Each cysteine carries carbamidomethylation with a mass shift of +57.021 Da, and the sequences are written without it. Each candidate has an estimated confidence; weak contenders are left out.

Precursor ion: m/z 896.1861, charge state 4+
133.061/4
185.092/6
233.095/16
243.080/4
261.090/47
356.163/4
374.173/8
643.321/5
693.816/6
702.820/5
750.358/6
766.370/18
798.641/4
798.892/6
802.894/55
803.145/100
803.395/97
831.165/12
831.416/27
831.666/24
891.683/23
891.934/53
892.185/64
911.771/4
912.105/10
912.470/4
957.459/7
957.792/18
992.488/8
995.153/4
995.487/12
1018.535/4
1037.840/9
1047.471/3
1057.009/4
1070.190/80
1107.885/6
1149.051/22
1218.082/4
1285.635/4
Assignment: EMLPGALHGELHPSEGPWGAPREDMTPLNLSSR
Match probability: 0.90
Alternatives: nothing close
Elemental formula: C155H241N45O49S2; Calculated monoisotopic mass: 3580.7191 Da; Precursor mass error: -1.1 ppm; Organism: Homo sapiens
Peak assignments:
mz,ion
1018.535,y9
992.488,y18²⁺
1057.009,y19²⁺ +E
1149.051,y21²⁺ +PS
766.370,y21³⁺
911.771,y25³⁺
957.459,y26³⁺ +H
995.153,y27³⁺ +L
1037.840,y29³⁺ +GA
1070.190,y30³⁺ +P
802.894,y30⁴⁺
1107.885,y31³⁺ +L
831.165,y31⁴⁺
261.090,b2 +EM
374.173,b3 +L
1285.635,b12
643.321,b12²⁺
243.080,b2-H2O
356.163,b3-H2O
831.416,b8-H2O
233.095,a2
891.683,prec-H2O⁴⁺
891.934,prec-NH3⁴⁺
185.092,int(PS)
803.145,y30⁴⁺ 13C
803.395,y30⁴⁺ 13C2
892.185,prec-NH3⁴⁺ 13C
912.105,y25³⁺ 13C
957.792,y26³⁺ 13C
995.487,y27³⁺ 13C

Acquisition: Species of origin: Homo sapiens. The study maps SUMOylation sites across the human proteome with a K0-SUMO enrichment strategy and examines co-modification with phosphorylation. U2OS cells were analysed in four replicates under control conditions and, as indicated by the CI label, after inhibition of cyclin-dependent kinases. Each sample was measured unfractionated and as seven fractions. Sample details: strain: U2OS; material: cells; extract: SUMO-modified peptides enriched; method: Q Exactive HF, fractionated; fraction: fraction 6. Peptides were produced with trypsin as the protease. Acquired with HCD fragmentation.